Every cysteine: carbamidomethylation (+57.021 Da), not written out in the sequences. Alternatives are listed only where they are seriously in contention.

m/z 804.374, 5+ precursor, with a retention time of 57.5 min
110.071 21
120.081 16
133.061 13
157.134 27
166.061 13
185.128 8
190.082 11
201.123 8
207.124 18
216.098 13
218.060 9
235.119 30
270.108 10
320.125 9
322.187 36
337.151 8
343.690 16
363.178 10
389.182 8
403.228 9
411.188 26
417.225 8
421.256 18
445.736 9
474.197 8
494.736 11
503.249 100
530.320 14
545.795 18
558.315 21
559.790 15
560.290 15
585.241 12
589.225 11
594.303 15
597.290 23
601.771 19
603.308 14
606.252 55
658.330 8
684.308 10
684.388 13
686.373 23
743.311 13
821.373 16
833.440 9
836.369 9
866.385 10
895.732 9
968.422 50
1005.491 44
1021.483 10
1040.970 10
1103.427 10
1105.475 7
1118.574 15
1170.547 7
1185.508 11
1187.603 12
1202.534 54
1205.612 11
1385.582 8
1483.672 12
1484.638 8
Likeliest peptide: AIHVHQFGDLSQGCESTGPHYNPLAVPHPQHPGDFGN
Reliability: confident, 99%
PTMs: only the fixed ones
Molecular formula: C177H253N53O54S
Calculated monoisotopic mass: 4016.8401 Da
Source protein: Extracellular superoxide dismutase [Cu-Zn] (SOD3, P08294)
Location: 112-148
Annotation:
Imm-H	110.07
Imm-F	120.08
y1	133.06
a2	157.13
b2	185.13
y2	190.08
LS internal	201.12
PH-CO internal	207.12
SQ internal	216.10
GC internal	218.06
PH internal	235.12
PGD internal	270.11
y3-NH3	320.13
b3	322.19
y3	337.15
b6++	343.69
HPQ internal	363.18
b7++	417.23
b4	421.26
b8++	445.74
PGDFG internal	474.20
b9-NH3++	494.74
b9++	503.25
a5	530.32
b5	558.32
b10++	559.79
b10++ M+1	560.29
y6-NH3	589.23
b11-H2O++	594.30
PHPQH internal	597.29
y11++	601.77
b11++	603.31
y6	606.25
b12-H2O++	658.33
b6	686.37
y7	743.31
b7	833.44
y25+++	895.73
y9	968.42
b9	1005.49
y10	1105.48
b10	1118.57
b32+++	1170.55
y11-NH3	1185.51
b11-H2O	1187.60
y11	1202.53
b11	1205.61

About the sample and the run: The sample was sourced from Homo sapiens. The sample: clinical group: histologically normal; time: adult; material: urinary bladder; extract: basic reversed-phase peptide fractionation; method: basic reversed-phase fractionation, LTQ Orbitrap Elite; fraction: 19. Tandem mass spectra were obtained by HCD.